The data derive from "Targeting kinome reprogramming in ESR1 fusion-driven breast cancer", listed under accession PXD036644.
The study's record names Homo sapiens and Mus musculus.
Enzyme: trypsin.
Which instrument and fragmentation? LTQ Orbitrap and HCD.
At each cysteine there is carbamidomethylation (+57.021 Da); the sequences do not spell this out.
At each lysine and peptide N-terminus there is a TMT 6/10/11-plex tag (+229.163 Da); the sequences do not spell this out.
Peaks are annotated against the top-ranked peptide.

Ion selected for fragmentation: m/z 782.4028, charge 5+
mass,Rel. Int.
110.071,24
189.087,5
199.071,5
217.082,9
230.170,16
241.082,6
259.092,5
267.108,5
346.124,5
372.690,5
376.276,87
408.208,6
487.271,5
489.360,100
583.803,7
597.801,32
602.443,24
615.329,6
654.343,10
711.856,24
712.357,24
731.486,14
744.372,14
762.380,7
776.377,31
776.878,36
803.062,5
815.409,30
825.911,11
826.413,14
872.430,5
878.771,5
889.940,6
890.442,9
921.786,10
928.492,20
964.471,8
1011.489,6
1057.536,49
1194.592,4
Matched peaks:
376.276 y(1)+ +K
489.360 y(2)+ +L
602.443 y(3)+ +I
731.486 y(4)+ +E
487.271 b(2)+ +EQ
615.329 b(3)+ +Q
744.372 b(4)+ +E
815.409 b(5)+ +A
928.492 b(6)+ +I
1057.536 b(7)+ +E
1194.592 b(8)+ +H
597.801 b(8)++
654.343 b(9)++ +I
711.856 b(10)++ +D
776.377 b(11)++ +E
825.911 b(12)++ +V
889.940 b(13)++ +Q
1011.489 b(15)++ +NE
189.087 internal-SE-CO
199.071 internal-SE-H2O
217.082 internal-SE
241.082 internal-EE-H2O
259.092 internal-EE
267.108 internal-EH
346.124 internal-SEE
110.071 imm H
230.170 whole tag
712.357 b(10)++ isotope
776.878 b(11)++ isotope
826.413 b(12)++ isotope
890.442 b(13)++ isotope
Call: EQQEAIEHIDEVQNEIDRLNEQASEEILK
Assignment confidence: 99%
Also possible: -
PTMs: only the fixed ones; Formula: C160[13C]8H273N43[15N]2O61; Calculated monoisotopic mass: 3906.9853 Da; Error: -2.0 ppm; Intensity explained: 92%; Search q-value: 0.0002; Observed mass: 3906.978 Da; Order not fixed by the main ion series: E1-Q2, N14-E15, I16-E25